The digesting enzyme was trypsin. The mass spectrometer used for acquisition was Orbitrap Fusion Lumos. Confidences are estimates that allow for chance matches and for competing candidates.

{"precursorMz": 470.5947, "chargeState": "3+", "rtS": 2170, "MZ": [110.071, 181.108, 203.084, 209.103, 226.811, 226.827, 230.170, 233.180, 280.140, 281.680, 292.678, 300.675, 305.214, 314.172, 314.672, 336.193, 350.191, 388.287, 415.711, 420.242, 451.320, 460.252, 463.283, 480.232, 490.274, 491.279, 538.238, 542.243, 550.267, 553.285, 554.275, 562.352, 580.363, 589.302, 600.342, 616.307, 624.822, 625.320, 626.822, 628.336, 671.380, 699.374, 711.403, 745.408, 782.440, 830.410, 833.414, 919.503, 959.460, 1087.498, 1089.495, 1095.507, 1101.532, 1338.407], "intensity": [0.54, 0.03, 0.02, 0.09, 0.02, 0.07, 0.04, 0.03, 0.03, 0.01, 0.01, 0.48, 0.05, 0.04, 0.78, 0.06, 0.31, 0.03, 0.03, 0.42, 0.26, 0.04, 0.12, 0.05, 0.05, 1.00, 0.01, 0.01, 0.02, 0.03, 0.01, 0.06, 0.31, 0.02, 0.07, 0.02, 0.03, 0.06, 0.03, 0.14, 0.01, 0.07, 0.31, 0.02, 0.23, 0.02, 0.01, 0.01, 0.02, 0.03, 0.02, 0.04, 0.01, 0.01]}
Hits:
  [TMTpro]-DAHAMEK[TMTpro] [very strong, 99%]
Calculated mass: 1408.7630 Da
Precursor mass error: -0.5 ppm
Share of listed intensity explained: 81%
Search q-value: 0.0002
Precursor neutral mass: 1408.762 Da
Peak assignments: 491.279 -> b2, 314.672 -> b3^2, 110.071 -> immonium H, 420.242 -> b1, 350.191 -> b4^2, 580.363 -> y2, 711.403 -> y3, 451.320 -> y1, 782.440 -> y4, 628.336 -> b3, 463.283 -> a2, 209.103 -> int. AH, 600.342 -> a3, 699.374 -> b4, 562.352 -> y2-H2O, 480.232 -> b6^2, 305.214 -> whole tag, 460.252 -> y5^2, 280.140 -> int. AHA, 181.108 -> int. AH-CO, 415.711 -> b5^2, 959.460 -> b6, 830.410 -> b5, 203.084 -> int. AM, 281.680 -> y2-H2O^2, 919.503 -> y5, 671.380 -> a4